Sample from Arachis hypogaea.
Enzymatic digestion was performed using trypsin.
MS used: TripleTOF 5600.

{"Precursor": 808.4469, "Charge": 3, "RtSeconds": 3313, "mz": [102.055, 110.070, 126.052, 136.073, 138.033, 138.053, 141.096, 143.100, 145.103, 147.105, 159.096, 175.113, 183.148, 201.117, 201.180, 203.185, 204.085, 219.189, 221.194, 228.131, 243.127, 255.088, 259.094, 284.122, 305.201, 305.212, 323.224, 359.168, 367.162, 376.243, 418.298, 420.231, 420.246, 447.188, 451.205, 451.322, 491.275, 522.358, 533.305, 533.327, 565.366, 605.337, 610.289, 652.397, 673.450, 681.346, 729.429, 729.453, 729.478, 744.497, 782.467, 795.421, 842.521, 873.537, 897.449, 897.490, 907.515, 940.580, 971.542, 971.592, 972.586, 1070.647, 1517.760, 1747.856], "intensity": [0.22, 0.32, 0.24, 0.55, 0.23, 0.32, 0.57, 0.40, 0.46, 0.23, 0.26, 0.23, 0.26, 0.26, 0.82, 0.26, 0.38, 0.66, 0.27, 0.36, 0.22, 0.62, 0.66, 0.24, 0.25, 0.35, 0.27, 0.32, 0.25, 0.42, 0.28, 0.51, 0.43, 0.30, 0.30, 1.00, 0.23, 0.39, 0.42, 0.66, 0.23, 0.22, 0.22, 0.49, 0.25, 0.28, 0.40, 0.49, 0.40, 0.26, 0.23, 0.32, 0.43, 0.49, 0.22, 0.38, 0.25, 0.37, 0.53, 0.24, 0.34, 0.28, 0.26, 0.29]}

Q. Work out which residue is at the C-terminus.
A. K, that is, lysine.

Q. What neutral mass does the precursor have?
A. 2422.319 Da = 3 × (m/z − 1.00728).

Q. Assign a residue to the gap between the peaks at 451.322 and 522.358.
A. For a gap of 71.036, the match is alanine (A), with residue mass 71.037.

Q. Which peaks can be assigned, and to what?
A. 451.32 -> y_1, 522.36 -> y_2, 897.45 -> y_5, 897.49 -> y_13++, 420.25 -> b_1, 533.33 -> b_2, 729.45 -> b_4, 842.52 -> b_5, 971.59 -> b_6, 1070.65 -> b_7, 102.06 -> imm(E), 305.21 -> intact tag

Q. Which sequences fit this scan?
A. {"[+304.2054]-DLPVLEVELDVDEMAK[+304.2054]": 0.99}